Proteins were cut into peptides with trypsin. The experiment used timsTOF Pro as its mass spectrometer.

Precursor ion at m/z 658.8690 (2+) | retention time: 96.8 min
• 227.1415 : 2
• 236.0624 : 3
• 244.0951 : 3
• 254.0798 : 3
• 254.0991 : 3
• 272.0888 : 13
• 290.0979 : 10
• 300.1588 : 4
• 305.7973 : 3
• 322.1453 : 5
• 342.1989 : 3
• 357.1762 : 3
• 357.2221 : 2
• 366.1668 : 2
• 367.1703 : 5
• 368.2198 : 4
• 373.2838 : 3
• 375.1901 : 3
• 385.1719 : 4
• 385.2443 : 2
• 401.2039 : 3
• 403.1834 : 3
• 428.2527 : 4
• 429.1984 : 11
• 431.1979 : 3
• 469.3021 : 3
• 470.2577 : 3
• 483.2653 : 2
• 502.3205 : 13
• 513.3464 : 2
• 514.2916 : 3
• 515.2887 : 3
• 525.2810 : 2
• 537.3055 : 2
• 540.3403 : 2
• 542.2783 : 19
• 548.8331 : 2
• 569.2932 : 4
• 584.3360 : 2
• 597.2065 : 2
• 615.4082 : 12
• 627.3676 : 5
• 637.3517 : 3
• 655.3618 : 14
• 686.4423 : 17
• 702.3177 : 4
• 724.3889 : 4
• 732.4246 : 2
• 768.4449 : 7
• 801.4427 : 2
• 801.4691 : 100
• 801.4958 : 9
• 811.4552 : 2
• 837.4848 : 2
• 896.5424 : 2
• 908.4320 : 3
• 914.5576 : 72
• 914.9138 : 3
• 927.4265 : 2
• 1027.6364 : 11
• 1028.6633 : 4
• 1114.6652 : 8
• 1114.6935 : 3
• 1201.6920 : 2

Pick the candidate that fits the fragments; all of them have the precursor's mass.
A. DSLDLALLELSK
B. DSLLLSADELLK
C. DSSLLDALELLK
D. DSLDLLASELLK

C. b and y ions matched to peaks: 2 for A, 4 for B, 12 for C and 4 for D.

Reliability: confident
What each peak is:
mz,ion
272.09,b3-H2O
290.10,b3
342.20,internal-LLD
373.28,y3
385.17,b4-H2O
403.18,b4
429.20,internal-DALE
469.30,internal-LELL
502.32,y4
548.83,y10-H2O++
615.41,y5
686.44,y6
702.32,b7
801.47,y7
896.54,y8-H2O
914.56,y8
1027.64,y9
1114.67,y10
1201.69,y11